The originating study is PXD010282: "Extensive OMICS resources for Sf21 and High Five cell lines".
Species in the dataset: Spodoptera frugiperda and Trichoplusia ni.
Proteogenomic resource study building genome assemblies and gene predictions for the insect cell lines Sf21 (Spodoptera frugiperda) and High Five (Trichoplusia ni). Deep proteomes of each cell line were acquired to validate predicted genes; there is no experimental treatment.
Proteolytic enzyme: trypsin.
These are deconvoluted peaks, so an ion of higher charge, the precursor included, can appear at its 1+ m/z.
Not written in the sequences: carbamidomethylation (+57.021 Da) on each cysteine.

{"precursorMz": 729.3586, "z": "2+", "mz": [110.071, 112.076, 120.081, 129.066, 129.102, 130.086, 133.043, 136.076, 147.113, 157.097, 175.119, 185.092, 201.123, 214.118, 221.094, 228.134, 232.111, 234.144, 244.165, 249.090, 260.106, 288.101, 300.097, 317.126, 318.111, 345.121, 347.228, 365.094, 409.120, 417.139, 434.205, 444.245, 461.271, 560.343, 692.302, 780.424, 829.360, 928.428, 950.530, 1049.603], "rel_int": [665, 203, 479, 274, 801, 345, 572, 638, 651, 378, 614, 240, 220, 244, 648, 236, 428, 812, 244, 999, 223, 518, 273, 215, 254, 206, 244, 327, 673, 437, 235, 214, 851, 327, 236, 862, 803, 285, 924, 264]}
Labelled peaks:
- y(1) +K, 147.113
- y(2) +S, 234.144
- y(3) +I, 347.228
- y(4) +N, 461.271
- y(5) +V, 560.343
- y(7) +GY, 780.424
- y(9) +GI, 950.530
- y(10) +V, 1049.603
- b(2) +M[Oxidation]T, 249.090
- b(3) +C, 409.120
- y(1)-H2O, 129.102
- y(1)-NH3, 130.086
- y(4)-NH3, 444.245
- b(2)-CH4SO, 185.092
- b(3)-CH4SO, 345.121
- a(2), 221.094
- VG internal, 157.097
- IS internal, 201.123
- VN internal, 214.118
- NI internal, 228.134
- CV-CO internal, 232.111
- CV internal, 260.106
- CVG internal, 317.126
- GYVN internal, 434.205
- immonium C(cam), 133.043
- immonium Y, 136.076
ID: M[Oxidation]TCVGIGYVNISK
Assignment confidence: 0.99
Mods: oxidation on M1
Chemical formula: C62H104N16O20S2
Mass error: -1.9 ppm
Share of listed intensity explained: 69%
Backbone bonds with an ion: 9 of 12
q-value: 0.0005
Neutral mass: 1456.703 Da
Residues whose order the peaks leave open: M1-T2, G5-I6, G7-Y8